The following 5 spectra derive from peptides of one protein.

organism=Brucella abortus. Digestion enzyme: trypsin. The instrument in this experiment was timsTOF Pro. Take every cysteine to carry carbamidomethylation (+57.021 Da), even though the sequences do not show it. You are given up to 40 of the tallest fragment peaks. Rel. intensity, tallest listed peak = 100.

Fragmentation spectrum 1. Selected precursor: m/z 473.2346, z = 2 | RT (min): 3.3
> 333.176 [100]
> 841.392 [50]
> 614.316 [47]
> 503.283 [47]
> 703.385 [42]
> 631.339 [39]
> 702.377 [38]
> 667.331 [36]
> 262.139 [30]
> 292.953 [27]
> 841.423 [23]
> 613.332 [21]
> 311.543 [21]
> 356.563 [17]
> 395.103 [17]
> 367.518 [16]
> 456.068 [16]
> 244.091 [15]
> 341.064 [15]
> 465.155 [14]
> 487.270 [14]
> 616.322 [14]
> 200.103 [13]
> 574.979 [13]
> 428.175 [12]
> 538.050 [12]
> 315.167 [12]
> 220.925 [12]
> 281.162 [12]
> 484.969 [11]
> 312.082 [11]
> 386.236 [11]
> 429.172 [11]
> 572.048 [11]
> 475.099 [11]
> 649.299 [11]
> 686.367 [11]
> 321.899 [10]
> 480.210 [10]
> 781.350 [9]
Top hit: NEAQAVADK (confidence 99%)
Assignments: 200.103 internal AQ, 244.091 b2, 262.139 y2, 315.167 y3-H2O, 333.176 y3, 503.283 y5, 613.332 y6-H2O, 614.316 y6-NH3, 631.339 y6, 702.377 y7, 781.350 b8-H2O

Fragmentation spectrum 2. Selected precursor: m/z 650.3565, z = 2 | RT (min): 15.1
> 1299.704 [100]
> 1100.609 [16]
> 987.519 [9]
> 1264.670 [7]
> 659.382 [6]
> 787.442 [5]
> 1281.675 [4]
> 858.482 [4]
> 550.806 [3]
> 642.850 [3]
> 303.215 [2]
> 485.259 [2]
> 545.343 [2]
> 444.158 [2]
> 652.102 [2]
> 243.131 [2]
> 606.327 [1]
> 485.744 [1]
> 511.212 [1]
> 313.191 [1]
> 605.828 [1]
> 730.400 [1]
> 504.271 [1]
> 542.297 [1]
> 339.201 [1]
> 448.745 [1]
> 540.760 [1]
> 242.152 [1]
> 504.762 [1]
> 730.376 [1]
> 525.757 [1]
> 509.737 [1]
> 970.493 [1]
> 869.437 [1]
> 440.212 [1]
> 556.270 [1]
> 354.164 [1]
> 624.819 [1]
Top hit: AQLEAQNLERK (confidence 99%)
Assignments: 303.215 y2, 313.191 b3, 485.259 y8-H2O^2, 485.744 y8-NH3^2, 542.297 y9-NH3^2, 545.343 y4, 550.806 y9^2, 605.828 y10-H2O^2, 606.327 y10-NH3^2, 659.382 y5, 787.442 y6, 858.482 y7, 970.493 y8-NH3, 987.519 y8, 1100.609 y9, 1299.704 parent

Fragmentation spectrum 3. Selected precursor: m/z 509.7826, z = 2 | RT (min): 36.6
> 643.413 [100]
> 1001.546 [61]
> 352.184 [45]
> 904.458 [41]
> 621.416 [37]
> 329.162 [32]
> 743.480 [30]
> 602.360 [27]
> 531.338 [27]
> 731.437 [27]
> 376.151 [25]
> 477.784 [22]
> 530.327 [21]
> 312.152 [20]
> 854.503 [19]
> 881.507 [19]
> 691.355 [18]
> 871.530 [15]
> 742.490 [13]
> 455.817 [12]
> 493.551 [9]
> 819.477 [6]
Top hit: M(ox)EVILLER (confidence 99%)
Assignments: 376.151 b3, 477.784 parent-CH4SO^2, 530.327 y4, 643.413 y5, 742.490 y6, 854.503 y7-NH3, 871.530 y7

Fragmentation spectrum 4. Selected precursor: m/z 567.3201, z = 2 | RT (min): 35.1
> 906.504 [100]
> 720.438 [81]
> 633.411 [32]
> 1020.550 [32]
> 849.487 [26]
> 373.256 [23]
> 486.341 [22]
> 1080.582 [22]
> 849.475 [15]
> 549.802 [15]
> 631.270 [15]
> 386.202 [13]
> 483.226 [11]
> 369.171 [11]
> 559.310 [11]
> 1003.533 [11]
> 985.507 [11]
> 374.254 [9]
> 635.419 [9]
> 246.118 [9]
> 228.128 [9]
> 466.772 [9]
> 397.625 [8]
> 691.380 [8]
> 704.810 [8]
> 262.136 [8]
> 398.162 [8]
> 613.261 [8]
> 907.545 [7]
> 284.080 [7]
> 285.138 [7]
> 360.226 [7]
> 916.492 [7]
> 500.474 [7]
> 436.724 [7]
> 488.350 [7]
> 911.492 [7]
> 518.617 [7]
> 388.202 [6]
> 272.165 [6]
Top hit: LNGESFIVVR (confidence 99%)
Assignments: 360.226 internal FIV, 373.256 y3, 483.226 b5-H2O, 486.341 y4, 631.270 b6-NH3, 633.411 y5, 720.438 y6, 849.487 y7, 906.504 y8, 1003.533 y9-NH3, 1020.550 y9

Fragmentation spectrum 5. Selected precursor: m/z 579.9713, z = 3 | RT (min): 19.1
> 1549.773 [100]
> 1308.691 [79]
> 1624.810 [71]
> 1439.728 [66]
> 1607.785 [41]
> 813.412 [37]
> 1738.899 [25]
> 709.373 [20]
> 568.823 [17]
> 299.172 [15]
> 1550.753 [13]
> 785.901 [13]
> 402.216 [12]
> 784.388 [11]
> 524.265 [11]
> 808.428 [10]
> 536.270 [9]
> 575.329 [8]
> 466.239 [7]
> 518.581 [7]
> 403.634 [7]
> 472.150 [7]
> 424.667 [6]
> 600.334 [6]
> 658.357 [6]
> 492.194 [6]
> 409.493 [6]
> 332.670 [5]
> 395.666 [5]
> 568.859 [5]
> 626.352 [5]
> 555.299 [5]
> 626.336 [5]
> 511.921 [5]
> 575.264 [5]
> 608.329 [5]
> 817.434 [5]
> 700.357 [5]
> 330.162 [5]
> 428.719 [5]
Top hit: LGQMGDTVKVKDGYAR (confidence 99%)
Assignments: 299.172 b3, 466.239 y4, 568.823 y10^2, 626.336 y11^2, 784.388 y14^2, 808.428 y7, 1308.691 y12, 1439.728 y13, 1549.773 y14-H2O, 1550.753 y14-NH3, 1607.785 y15-NH3, 1624.810 y15

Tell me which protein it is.
Large ribosomal subunit protein bL9 (rplI, Q57ER5).

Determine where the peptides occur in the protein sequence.
MEVILLER (1-8), LGQMGDTVKVKDGYAR (12-27), AQLEAQNLERK (52-62), NEAQAVADK (63-71), LNGESFIVVR (72-81).

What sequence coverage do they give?
Of the 189 residues in the protein, the peptides cover 54, or 29%.